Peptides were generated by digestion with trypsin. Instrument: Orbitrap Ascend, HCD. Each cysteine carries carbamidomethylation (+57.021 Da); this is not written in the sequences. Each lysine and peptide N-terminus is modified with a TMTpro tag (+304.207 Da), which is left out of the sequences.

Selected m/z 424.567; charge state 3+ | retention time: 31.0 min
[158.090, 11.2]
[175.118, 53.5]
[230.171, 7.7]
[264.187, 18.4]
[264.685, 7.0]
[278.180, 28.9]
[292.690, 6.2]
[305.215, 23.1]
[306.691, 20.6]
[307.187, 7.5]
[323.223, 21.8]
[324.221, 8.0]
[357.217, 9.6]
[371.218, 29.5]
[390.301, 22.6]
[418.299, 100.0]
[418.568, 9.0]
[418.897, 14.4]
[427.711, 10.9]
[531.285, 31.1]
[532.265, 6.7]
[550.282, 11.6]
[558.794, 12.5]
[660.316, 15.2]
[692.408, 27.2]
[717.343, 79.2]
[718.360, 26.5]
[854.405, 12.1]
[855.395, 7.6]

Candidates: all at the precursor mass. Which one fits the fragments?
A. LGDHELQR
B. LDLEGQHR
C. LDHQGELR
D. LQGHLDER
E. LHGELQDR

Answer: E (LHGELQDR).

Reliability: 98%
Peaks accounted for:
| m/z | ion |
|---|---|
| 158.09 | y1-NH3 |
| 175.12 | y1 |
| 278.18 | b2²⁺ |
| 306.69 | b3²⁺ |
| 390.30 | a1 |
| 418.30 | b1 |
| 418.57 | precursor-H2O³⁺ |
| 418.90 | precursor-NH3³⁺ |
| 427.71 | y7²⁺ |
| 531.29 | y4 |
| 717.34 | y6 |
| 854.41 | y7 |